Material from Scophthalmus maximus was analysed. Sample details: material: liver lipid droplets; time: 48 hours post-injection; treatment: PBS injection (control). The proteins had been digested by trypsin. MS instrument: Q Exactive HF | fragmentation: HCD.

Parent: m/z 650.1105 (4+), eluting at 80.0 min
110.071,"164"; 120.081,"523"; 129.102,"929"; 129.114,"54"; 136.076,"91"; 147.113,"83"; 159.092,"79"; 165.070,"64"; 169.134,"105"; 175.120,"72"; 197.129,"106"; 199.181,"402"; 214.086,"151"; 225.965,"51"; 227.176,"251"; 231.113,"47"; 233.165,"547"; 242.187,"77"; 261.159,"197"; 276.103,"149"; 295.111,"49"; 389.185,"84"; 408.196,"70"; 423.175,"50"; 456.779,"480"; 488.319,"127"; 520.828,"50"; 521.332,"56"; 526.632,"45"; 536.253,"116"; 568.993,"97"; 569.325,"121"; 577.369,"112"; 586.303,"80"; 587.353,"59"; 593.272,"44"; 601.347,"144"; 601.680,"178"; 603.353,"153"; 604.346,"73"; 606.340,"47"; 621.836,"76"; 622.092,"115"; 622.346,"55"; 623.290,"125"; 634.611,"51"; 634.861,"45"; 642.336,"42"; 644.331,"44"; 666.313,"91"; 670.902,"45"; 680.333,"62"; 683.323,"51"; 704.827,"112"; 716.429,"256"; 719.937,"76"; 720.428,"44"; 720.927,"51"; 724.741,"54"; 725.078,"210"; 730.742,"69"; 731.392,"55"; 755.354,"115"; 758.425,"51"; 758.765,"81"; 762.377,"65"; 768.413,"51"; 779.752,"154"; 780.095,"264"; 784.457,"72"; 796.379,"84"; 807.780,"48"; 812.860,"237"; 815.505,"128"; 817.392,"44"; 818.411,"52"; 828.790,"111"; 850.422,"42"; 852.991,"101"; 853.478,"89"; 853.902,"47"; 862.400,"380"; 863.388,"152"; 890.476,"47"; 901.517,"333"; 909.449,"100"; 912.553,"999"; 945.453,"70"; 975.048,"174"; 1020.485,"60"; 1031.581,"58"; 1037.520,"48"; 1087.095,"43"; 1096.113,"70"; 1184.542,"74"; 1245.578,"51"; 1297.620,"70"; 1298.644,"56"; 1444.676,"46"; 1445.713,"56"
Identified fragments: 175.120: y1 | 488.319: y4 | 603.353: y5 | 716.429: y6 | 815.505: y7 | 912.553: y8 | 456.779: y8^2 | 520.828: y9^2 | 577.369: y10^2 | 719.937: y13^2 | 784.457: y14^2 | 852.991: y15^2 | 568.993: y15^3 | 901.517: y16^2 | 601.347: y16^3 | 975.048: y17^2 | 1031.581: y18^2 | 730.742: y19^3 | 779.752: y20^3 | 828.790: y21^3 | 621.836: y21^4 | 261.159: b2 | 408.196: b3 | 536.253: b4 | 1444.676: b12 | 1087.095: y19-NH3^2 | 233.165: a2 | 169.134: internal PV-CO | 197.129: internal PV | 199.181: internal LL-CO | 227.176: internal LL | 242.187: internal LK | 276.103: internal M[Oxidation]Q | 295.111: internal FM[Oxidation] | 389.185: internal M[Oxidation]QL | 110.071: imm. H | 120.081: imm. F | 129.114: imm. R | 521.332: y9^2 iso1 | 569.325: y15^3 iso1 | 601.680: y16^3 iso1 | 622.092: y21^4 iso1 | 622.346: y21^4 iso2
Putative peptide: IFM[Oxidation]QLFPHEVADLKPVLDLLSR, probability 99%
Molecular formula: C121H193N29O32S; Monoisotopic mass: 2596.4087 Da; Share of listed intensity explained: 57%; Backbone bonds with an ion: 17 of 21; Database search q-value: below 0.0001